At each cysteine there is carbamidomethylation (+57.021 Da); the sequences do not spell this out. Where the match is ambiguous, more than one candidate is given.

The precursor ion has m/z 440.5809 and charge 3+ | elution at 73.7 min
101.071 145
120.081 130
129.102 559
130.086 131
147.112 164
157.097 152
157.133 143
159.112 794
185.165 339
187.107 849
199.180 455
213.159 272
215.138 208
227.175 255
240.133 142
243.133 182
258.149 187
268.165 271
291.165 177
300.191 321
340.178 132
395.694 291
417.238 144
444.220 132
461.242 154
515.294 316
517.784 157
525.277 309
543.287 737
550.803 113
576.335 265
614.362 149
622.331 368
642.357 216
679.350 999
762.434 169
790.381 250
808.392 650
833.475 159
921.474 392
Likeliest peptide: VSVLLEGPPHSGK
Probability: 99%
Modified residues: none
Molecular formula: C59H98N16O18
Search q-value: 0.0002
From protein: Vesicle-fusing ATPase (NSF, P46459)
Location: 537-549
Neutral mass: 1318.721 Da
Cleavage: one end was not made by the enzyme
Ions assigned: 147.112 [y1]; 291.165 [y3]; 525.277 [y5]; 622.331 [y6]; 679.350 [y7]; 340.178 [y7++]; 808.392 [y8]; 921.474 [y9]; 461.242 [y9++]; 517.784 [y10++]; 187.107 [b2]; 515.294 [b10++]; 129.102 [y1-H2O]; 130.086 [y1-NH3]; 790.381 [y8-H2O]; 395.694 [y8-H2O++]; 268.165 [b3-H2O]; 159.112 [a2]; 185.165 [int. VL-CO]; 199.180 [int. LL-CO]; 213.159 [int. VL]; 215.138 [int. LE-CO]; 227.175 [int. LL]; 243.133 [int. LE]; 300.191 [int. SVL]

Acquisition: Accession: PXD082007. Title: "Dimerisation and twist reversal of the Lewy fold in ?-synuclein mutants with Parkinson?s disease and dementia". The sample was sourced from Homo sapiens. Conditions of this sample: material: brain; extract: sarkosyl-insoluble fraction; method: label-free LC-MS/MS, Q Exactive Plus. Proteins were digested with trypsin. The method of fragmentation was HCD.